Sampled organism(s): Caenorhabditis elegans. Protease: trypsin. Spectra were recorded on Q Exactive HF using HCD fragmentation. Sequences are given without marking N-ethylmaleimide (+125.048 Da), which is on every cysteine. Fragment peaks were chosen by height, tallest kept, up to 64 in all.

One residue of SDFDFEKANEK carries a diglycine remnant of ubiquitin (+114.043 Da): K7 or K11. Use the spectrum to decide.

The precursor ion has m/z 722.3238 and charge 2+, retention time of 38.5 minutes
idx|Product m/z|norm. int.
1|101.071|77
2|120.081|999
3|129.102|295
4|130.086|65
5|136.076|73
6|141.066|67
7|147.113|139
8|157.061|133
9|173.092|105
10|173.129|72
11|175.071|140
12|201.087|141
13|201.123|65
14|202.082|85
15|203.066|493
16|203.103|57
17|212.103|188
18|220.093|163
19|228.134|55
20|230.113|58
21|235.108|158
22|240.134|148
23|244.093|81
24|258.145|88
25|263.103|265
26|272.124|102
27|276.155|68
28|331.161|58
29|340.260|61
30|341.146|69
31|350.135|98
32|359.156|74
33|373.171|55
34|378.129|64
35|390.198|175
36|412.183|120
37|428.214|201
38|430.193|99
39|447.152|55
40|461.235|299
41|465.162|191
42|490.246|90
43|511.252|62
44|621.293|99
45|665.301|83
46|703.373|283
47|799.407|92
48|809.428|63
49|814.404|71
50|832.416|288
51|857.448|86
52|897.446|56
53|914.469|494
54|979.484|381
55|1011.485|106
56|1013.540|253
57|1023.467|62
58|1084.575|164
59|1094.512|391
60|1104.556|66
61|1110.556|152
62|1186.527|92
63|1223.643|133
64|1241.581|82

The modification sits at K7, so the peptide is SDFDFEK[+114.0429]ANEK. The evidence from y1 at 147.113, y2 at 276.155 and y4 at 461.235 fits K7 and not K11.

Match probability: 99%
Annotated peaks: {"147.113": "y1", "276.155": "y2", "390.198": "y3", "461.235": "y4", "703.373": "y5", "832.416": "y6", "979.484": "y7", "490.246": "y7++", "1094.512": "y8", "1241.581": "y9", "621.293": "y9++", "203.066": "b2", "350.135": "b3", "465.162": "b4", "129.102": "y1-H2O", "130.086": "y1-NH3", "258.145": "y2-H2O", "373.171": "y3-NH3", "814.404": "y6-H2O", "447.152": "b4-H2O", "175.071": "a2", "235.108": "internal DF-CO", "244.093": "internal NE", "263.103": "internal DF", "378.129": "internal DFD", "120.081": "imm. F"}